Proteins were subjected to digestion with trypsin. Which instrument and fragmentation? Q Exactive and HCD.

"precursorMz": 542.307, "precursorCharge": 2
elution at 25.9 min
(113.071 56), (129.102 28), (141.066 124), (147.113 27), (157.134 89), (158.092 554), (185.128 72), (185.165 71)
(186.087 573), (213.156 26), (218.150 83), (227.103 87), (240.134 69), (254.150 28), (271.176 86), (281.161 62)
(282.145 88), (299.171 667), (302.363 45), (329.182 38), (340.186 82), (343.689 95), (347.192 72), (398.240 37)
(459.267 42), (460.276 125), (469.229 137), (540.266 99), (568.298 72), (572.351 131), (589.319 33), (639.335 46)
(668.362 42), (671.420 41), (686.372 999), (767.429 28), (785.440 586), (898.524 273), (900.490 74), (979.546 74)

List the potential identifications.
1. NAIVPELEAK - 99%

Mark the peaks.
{"129.10": "y1-H2O", "147.11": "y1", "157.13": "int. AI-CO", "158.09": "a2", "185.13": "int. AI", "186.09": "b2", "218.15": "y2", "227.10": "int. PE", "271.18": "a3", "281.16": "b3-H2O", "282.15": "b3-NH3", "299.17": "b3", "329.18": "y3-H2O", "340.19": "int. PEL", "343.69": "y6++", "347.19": "y3", "398.24": "b4", "460.28": "y4", "469.23": "int. PELE", "540.27": "int. PELEA", "589.32": "y5", "668.36": "y6-H2O", "686.37": "y6", "767.43": "y7-H2O", "785.44": "y7", "898.52": "y8"}

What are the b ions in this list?
b2, b3 and b4.